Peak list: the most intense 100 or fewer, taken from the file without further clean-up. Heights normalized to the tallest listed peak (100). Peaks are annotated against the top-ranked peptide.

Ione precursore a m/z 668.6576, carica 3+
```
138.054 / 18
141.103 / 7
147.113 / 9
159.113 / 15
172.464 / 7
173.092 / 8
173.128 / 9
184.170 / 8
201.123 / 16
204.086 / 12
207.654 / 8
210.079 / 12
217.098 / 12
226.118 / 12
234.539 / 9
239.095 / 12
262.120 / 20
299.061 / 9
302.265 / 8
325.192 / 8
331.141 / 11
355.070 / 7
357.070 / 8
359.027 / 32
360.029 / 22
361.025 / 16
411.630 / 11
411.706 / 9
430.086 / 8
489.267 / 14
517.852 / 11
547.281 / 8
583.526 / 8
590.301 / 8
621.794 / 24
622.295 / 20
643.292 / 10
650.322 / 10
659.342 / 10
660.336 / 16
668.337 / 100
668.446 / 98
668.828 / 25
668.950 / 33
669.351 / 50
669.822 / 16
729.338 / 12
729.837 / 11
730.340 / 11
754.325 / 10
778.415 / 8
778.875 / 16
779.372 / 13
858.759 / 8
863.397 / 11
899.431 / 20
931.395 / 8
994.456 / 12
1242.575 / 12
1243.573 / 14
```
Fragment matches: 147.113 is y1 +K | 489.267 is y5 | 1242.575 is y11 | 621.794 is y11²⁺ | 729.338 is y13²⁺ +TN | 778.875 is y14²⁺ +V | 262.120 is b2 +FN | 547.281 is b5 +SVV | 863.397 is y16-NH3²⁺ | 331.141 is b3-H2O | 754.325 is int. PQGH(+57.02)YN | 622.295 is y11²⁺ isotope | 729.837 is y13²⁺ isotope | 730.340 is y13²⁺ 2nd isotope | 779.372 is y14²⁺ isotope | 1243.573 is y11 isotope
Possible sequences:
1. FNSVVTNPQGH(+57.02)YNPSTGK (very weak)
Precursor neutral mass: 2002.951 Da

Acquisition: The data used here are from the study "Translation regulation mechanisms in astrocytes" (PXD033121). The sample derives from Mus musculus. enzyme=trypsin. The instrument in this experiment was Q Exactive HF; ions were fragmented by HCD.